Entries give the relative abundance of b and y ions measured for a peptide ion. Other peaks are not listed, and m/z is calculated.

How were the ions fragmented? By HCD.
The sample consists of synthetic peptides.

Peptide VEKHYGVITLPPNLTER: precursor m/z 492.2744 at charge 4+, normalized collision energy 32
- 175.119 220 y(1)
- 229.118 80 b(2)
- 304.162 80 y(2)
- 365.198 170 y(6)++
- 405.209 579 y(3)
- 407.216 90 b(7)++
- 413.725 599 y(7)++
- 463.758 160 b(8)++
- 514.282 330 b(9)++
- 518.293 340 y(4)
- 520.790 20 y(9)++
- 570.824 360 b(10)++
- 619.351 30 b(11)++
- 632.336 420 y(5)
- 657.336 30 b(5)
- 714.357 50 b(6)
- 729.389 999 y(6)
- 781.440 20 b(14)++
- 813.425 120 b(7)
- 826.442 120 y(7)
- 926.509 110 b(8)
- 1027.557 150 b(9)
- 1140.641 60 b(10)

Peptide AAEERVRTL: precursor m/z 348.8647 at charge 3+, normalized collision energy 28
- 132.102 30 y(1)
- 143.081 50 b(2)
- 233.150 20 y(2)
- 322.714 50 y(5)++
- 387.235 230 y(6)++
- 389.251 30 y(3)
- 451.756 470 y(7)++
- 487.275 999 y(8)++

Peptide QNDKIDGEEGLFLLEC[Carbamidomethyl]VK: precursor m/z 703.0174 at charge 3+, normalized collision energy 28
- 147.113 140 y(1)
- 243.109 30 b(2)
- 246.181 50 y(2)
- 300.161 20 b(5)++
- 324.673 20 y(5)++
- 358.136 30 b(3)
- 381.215 40 y(6)++
- 406.212 190 y(3)
- 450.707 50 b(8)++
- 454.749 100 y(7)++
- 486.231 30 b(4)
- 515.228 60 b(9)++
- 535.254 509 y(4)
- 543.739 370 b(10)++
- 599.315 20 b(5)
- 600.281 190 b(11)++
- 648.339 969 y(5)
- 673.815 110 b(12)++
- 697.355 360 y(12)++
- 714.342 30 b(6)
- 730.357 80 b(13)++
- 761.423 889 y(6)
- 771.363 20 b(7)
- 851.420 30 b(15)++
- 875.458 40 y(15)++
- 900.406 50 b(8)
- 908.491 999 y(7)
- 932.972 40 y(16)++
- 989.993 60 y(17)++
- 1021.575 60 y(8)
- 1029.448 50 b(9)
- 1078.597 160 y(9)
- 1086.470 280 b(10)
- 1199.554 170 b(11)
- 1207.639 40 y(10)
- 1346.622 50 b(12)

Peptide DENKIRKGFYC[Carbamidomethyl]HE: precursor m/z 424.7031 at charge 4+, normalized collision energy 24
- 148.060 250 y(1)
- 245.077 135 b(2)
- 285.119 52 y(2)
- 304.610 42 y(4)++
- 363.533 52 b(9)+++
- 403.866 31 y(9)+++
- 417.888 52 b(10)+++
- 445.150 177 y(3)
- 446.564 73 y(10)+++
- 471.262 31 b(8)++
- 484.579 999 y(11)+++
- 516.917 302 b(12)+++
- 527.593 260 y(12)+++
- 544.796 42 b(9)++
- 605.295 42 y(9)++
- 608.213 83 y(4)
- 706.343 104 b(11)++

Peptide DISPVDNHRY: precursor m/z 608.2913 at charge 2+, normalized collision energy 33
- 182.081 20 y(1)
- 229.118 380 b(2)
- 316.150 100 b(3)
- 338.182 60 y(2)
- 352.659 30 y(5)++
- 402.193 90 y(6)++
- 413.203 30 b(4)
- 450.720 999 y(7)++
- 475.241 80 y(3)
- 494.236 629 y(8)++
- 517.754 10 b(9)++
- 550.778 20 y(9)++
- 589.284 290 y(4)
- 704.311 490 y(5)
- 803.379 290 y(6)
- 900.432 829 y(7)
- 987.464 470 y(8)